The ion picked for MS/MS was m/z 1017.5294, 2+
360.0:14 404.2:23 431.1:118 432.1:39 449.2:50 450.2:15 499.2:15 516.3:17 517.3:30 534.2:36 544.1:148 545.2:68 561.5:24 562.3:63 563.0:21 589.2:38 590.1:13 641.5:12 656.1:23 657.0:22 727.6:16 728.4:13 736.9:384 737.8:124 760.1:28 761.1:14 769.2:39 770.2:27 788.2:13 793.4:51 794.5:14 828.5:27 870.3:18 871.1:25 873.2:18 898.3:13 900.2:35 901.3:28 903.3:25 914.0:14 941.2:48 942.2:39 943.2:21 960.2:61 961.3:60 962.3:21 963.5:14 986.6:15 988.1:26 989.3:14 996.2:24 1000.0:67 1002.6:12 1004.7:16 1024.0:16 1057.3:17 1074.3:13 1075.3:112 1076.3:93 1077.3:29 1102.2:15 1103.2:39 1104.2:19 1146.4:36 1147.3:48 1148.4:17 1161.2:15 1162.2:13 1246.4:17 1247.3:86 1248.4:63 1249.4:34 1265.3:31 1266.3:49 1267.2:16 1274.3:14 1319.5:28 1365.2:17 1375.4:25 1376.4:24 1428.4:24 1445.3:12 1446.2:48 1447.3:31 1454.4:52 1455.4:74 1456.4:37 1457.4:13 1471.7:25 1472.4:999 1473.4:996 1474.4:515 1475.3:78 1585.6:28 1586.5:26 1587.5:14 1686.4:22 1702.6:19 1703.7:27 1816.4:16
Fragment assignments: y4 431.1; y9 903.3; y10 960.2; y11 1075.3; y12 1146.4; y13 1247.3; y15 1375.4; y16 1472.4; y16^2 736.9; y19^2 900.2; b4 449.2; b5 562.3; y16-H2O 1454.4; y16-NH3 1455.4; b8-H2O 769.2; b10-H2O 941.2; a5 534.2; y5 or b5-H2O 544.1; y4 M+1 432.1; b4 M+1 450.2; y11 M+1 1076.3; y13 M+1 1248.4; y15 M+1 1376.4; y16-NH3 M+1 1456.4; y16 M+1 1473.4
Possible identities:
1. YALTIPGATAN(deam)GNSGTLVNAK | moderate, 80%
2. YALTIPGATANGNSGTLVN(deam)AK | very low, 10%
Positional isomers that this scan does not fully resolve.

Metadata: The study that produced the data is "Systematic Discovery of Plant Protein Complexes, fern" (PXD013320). Organism of origin: Ceratopteris richardii. Experimental condition: run type: fraction series; material: frond extract; extract: native extract, size exclusion chromatography. Protease used: trypsin. Acquisition instrument: Orbitrap Fusion. The fragment scans are low resolution (about ±0.5 m/z).